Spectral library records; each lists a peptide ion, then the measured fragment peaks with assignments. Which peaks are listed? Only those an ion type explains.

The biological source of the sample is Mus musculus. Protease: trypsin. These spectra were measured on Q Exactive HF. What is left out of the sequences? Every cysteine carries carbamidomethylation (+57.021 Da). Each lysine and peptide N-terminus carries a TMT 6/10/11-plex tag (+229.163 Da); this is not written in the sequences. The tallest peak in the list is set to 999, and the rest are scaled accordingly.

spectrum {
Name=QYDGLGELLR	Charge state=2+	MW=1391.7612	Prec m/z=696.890
Product m/z,Abundance,assignment
101.072,30,Imm-Q
102.055,156,Imm-E
112.087,55,Imm-R-NH3
136.076,110,Imm-Y
158.093,149,y1-NH3
175.119,734,y1
187.072,90,int GE
199.181,84,int LL-CO
227.176,70,int LL
228.134,52,int GLG
230.171,999,intact tag
271.176,110,y2-NH3
288.203,61,y2
300.157,112,int LGE
330.234,200,a1
336.120,54,int YDG
358.229,299,b1
384.261,55,y3-NH3
401.288,205,y3
493.299,52,a2
521.293,51,b2
636.320,297,b3
693.342,235,b4
757.458,626,y7
778.433,91,a5
806.425,104,b5
863.449,186,b6
872.477,48,y8
964.495,60,a7
992.491,370,b7
1035.548,119,y9
1105.572,72,b8
}
ID confidence: almost certain